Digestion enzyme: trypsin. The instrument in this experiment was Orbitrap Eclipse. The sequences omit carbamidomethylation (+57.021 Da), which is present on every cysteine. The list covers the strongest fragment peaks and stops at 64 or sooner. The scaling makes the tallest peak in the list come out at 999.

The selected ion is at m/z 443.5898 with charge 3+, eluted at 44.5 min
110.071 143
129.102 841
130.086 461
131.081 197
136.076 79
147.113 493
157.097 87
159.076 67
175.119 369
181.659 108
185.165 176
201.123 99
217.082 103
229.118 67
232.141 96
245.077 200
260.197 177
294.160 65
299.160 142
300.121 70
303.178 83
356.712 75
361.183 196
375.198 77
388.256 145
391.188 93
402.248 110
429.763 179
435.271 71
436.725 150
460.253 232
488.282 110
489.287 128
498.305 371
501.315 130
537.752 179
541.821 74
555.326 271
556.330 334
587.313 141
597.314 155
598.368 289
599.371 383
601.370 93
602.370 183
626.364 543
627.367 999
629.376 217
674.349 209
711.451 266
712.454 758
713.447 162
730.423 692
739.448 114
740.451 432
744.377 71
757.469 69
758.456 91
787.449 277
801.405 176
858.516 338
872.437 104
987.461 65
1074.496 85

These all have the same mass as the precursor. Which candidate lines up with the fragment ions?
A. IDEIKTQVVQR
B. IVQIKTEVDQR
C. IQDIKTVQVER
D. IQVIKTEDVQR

(A)
Looking at matched b and y ions, we get 9 for A, 2 for B, 1 for C and 3 for D.

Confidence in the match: 99%
Peak identities: 730.423 = y6, 175.119 = y1, 858.516 = y7, 629.376 = y5, 429.763 = y7^2, 501.315 = y4, 402.248 = y3, 201.123 = a2, 303.178 = y2, 356.712 = y6-18^2, 541.821 = y9-18^2, 229.118 = b2
Probably mixed in: SAPSDAGFHVGER (3+), giving 159.076 = b2, 361.183 = y3, 460.253 = y4, 597.314 = y5, 744.377 = y6, 801.405 = y7, 872.437 = y8, 987.461 = y9, 1074.496 = y10